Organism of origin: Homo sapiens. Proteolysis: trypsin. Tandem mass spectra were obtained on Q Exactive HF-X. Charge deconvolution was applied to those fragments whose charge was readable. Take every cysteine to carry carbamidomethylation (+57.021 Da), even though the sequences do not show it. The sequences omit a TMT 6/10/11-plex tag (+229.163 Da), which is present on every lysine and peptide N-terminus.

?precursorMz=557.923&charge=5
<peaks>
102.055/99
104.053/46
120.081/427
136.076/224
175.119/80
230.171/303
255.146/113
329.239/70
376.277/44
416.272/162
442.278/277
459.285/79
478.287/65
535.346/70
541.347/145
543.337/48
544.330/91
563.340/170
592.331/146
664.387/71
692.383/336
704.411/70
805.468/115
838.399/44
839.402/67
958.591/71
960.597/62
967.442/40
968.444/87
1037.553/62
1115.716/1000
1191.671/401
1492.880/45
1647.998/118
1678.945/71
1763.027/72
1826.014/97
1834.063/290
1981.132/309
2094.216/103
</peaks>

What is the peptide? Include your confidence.
VSFELFADKVPKTAENFR [0.99]

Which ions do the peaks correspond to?
120.08 → imm(F)
1191.67 → y8
692.38 → b4
1981.13 → y13
230.17 → cleaved tag
1834.06 → y12
563.34 → b3
416.27 → b2
1648.00 → y10
805.47 → b5
2094.22 → y14
102.06 → imm(E)
544.33 → int. ADK
175.12 → y1
1763.03 → y11
664.39 → a4
329.24 → b1
535.35 → a3

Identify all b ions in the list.
b1, b2, b3, b4 and b5.

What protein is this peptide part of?
Peptidyl-prolyl cis-trans isomerase A (PPIA, P62937), residues 20 to 37.

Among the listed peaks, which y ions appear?
y1, y8, y10, y11, y12, y13 and y14.

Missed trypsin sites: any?
2 missed, following K9 and K12.